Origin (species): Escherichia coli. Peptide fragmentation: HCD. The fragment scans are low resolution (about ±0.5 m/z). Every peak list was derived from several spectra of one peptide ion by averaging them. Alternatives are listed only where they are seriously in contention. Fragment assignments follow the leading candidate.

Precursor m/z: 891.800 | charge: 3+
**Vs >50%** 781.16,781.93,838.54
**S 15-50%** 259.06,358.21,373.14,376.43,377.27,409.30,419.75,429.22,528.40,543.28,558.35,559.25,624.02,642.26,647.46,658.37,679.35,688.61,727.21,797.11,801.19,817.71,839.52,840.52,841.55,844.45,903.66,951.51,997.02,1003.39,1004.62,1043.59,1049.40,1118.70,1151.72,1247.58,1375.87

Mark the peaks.
y3 429.22
y4 543.28
y5 642.26
y7 838.54
y7++ 419.75
y8 951.51
y10 1151.72
b8 840.52
b9 1003.39
b11++ 624.02
b12 1375.87
b12++ 688.61
b12-H2O++ 679.35
y7 iso1 839.52
b8 iso1 841.55

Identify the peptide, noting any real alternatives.
LGRPTEGEYNEEFSLLPVVNYL[Label:13C(6)]K (confident, 99%)

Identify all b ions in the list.
b8, b9, b11 and b12.

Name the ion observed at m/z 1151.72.
The peak at m/z 1151.72 is y10: the last 10 residues (SLLPVVNYLK), charge 1+.

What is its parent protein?
Phosphoglycerate kinase (pgk, P0A799), residues 60 to 82.